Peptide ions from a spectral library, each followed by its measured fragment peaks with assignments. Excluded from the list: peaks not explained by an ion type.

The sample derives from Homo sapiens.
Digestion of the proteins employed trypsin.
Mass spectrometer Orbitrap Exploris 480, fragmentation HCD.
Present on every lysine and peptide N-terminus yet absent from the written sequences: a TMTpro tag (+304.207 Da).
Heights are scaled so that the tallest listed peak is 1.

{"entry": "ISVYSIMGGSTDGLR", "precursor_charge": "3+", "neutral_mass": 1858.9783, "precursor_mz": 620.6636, "peaks": {"1093.532": [0.04, "y11"], "1006.502": [0.04, "y10"], "967.580": [0.03, "b6"], "949.567": [0.05, "b6-H2O"], "893.414": [0.43, "y9"], "854.494": [0.33, "b5"], "836.483": [0.54, "b5-H2O"], "826.500": [0.03, "a5"], "767.462": [0.28, "b4"], "762.374": [0.78, "y8"], "745.352": [0.03, "y8-NH3"], "744.364": [0.05, "y8-H2O"], "739.469": [0.06, "a4"], "705.352": [0.19, "y7"], "687.344": [0.03, "y7-H2O"], "648.332": [0.07, "y6"], "604.399": [0.80, "b3"], "586.388": [0.14, "b3-H2O"], "576.404": [0.14, "a3"], "561.300": [0.07, "y5"], "505.330": [0.56, "b2"], "487.320": [0.15, "b2-H2O"], "477.335": [0.02, "a2"], "460.252": [0.06, "y4"], "443.226": [0.03, "y4-NH3"], "418.299": [0.75, "b1"], "390.304": [0.19, "a1"], "345.225": [0.61, "y3"], "328.198": [0.05, "y3-NH3"], "305.215": [0.25, "cleaved tag"], "271.177": [0.02, "y2-NH3"], "251.103": [0.05, "YS internal"], "246.091": [0.04, "MGG internal"], "233.092": [0.13, "YS-H2O internal"], "223.108": [0.03, "YS-CO internal"], "202.083": [0.02, "GGS internal"], "201.123": [0.04, "SI internal"], "189.070": [0.03, "MG internal"], "175.119": [0.36, "y1"], "173.129": [0.11, "SI-CO internal"], "171.113": [0.03, "GL internal"], "161.074": [0.02, "MG-CO internal"], "158.092": [0.11, "y1-NH3"], "143.118": [0.05, "GL-CO internal"], "136.076": [1.00, "immonium Y"], "112.087": [0.05, "immonium R-NH3"]}}
Confidence: 99%

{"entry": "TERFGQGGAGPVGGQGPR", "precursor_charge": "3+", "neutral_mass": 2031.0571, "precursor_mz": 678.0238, "peaks": {"1480.750": [0.11, "y16-NH3"], "1341.667": [0.44, "y15"], "1194.597": [0.47, "y14"], "1009.518": [0.71, "y12"], "952.494": [0.40, "y11"], "895.476": [0.21, "y10"], "824.436": [0.52, "y9"], "821.446": [0.13, "b4-NH3"], "767.414": [0.41, "y8"], "749.387": [0.27, "y16²⁺"], "731.393": [0.16, "b12²⁺"], "674.380": [0.40, "b3-NH3"], "670.364": [0.17, "y7"], "633.331": [0.49, "b10²⁺"], "571.295": [0.58, "y6"], "569.302": [0.15, "b8²⁺"], "554.268": [0.11, "y6-NH3"], "535.306": [0.16, "b2"], "514.273": [0.15, "y5"], "457.252": [0.11, "y4"], "406.263": [0.23, "b1"], "384.213": [0.10, "y8²⁺"], "346.207": [0.14, "b3²⁺"], "329.193": [0.30, "y3"], "312.167": [0.65, "y3-NH3"], "305.215": [0.70, "cleaved tag"], "272.172": [0.25, "y2"], "255.145": [0.62, "y2-NH3"], "254.150": [0.10, "GPV internal"], "243.109": [0.14, "GQG internal"], "226.119": [0.12, "AGP internal"], "186.088": [0.18, "GGA internal"], "175.119": [1.00, "y1"], "158.093": [0.31, "y1-NH3"], "157.109": [0.10, "y1-H2O"], "120.081": [0.53, "immonium F"], "112.087": [0.57, "immonium R-NH3"]}}
Confidence: 99%

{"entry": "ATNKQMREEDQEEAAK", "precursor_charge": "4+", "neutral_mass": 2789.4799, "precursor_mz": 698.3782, "peaks": {"1199.595": [0.19, "y15-NH3²⁺"], "979.536": [0.17, "y6"], "962.516": [0.18, "y6-NH3"], "906.481": [0.54, "b10²⁺"], "884.435": [0.17, "y12²⁺"], "820.404": [0.15, "y11²⁺"], "775.936": [0.15, "b8-NH3²⁺"], "733.374": [0.20, "b13³⁺"], "722.440": [0.38, "y4"], "690.356": [0.32, "b12³⁺"], "641.881": [0.15, "b6²⁺"], "604.656": [0.22, "b10³⁺"], "593.395": [0.77, "y3"], "576.356": [0.27, "b5²⁺"], "522.358": [1.00, "y2"], "512.328": [0.25, "b4²⁺"], "451.319": [0.98, "y1"], "376.252": [0.47, "b1"], "348.256": [0.17, "a1"], "305.215": [0.77, "cleaved tag"], "297.202": [0.25, "y3²⁺"], "112.087": [0.26, "immonium R-NH3"]}}
Confidence: 99%

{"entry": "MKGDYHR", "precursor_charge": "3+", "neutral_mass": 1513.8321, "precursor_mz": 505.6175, "peaks": {"630.257": [0.03, "y5-NH3"], "590.264": [0.03, "y4"], "573.238": [0.03, "y4-NH3"], "520.806": [0.14, "b4²⁺"], "475.241": [0.68, "y3"], "458.213": [0.05, "y3-NH3"], "436.255": [0.06, "b1"], "312.178": [0.09, "y2"], "305.215": [0.19, "cleaved tag"], "295.152": [0.09, "y2-NH3"], "175.119": [1.00, "y1"], "158.093": [0.16, "y1-NH3"], "157.109": [0.06, "y1-H2O"], "136.076": [0.08, "immonium Y"], "112.087": [0.11, "immonium R-NH3"], "110.071": [0.68, "immonium H"]}}
Confidence: 99%

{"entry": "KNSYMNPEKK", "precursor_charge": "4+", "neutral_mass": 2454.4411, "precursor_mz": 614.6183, "peaks": {"1346.737": [0.24, "b6"], "1232.692": [0.08, "b5"], "1223.764": [0.07, "y5"], "1109.717": [0.35, "y4"], "1101.660": [0.10, "b4"], "938.592": [0.07, "b3"], "883.622": [0.12, "y2"], "851.563": [0.07, "b2"], "778.407": [0.17, "b8-NH3²⁺"], "737.516": [0.09, "b1"], "673.872": [0.38, "b6²⁺"], "659.405": [0.08, "PEK internal"], "616.851": [0.23, "b5²⁺"], "612.383": [0.07, "y5²⁺"], "555.362": [0.37, "y4²⁺"], "551.331": [0.40, "b4²⁺"], "469.799": [0.26, "b3²⁺"], "451.320": [1.00, "y1"], "426.284": [0.11, "b2²⁺"], "369.262": [0.14, "b1²⁺"], "305.214": [0.88, "cleaved tag"], "136.076": [0.21, "immonium Y"]}}
Confidence: 99%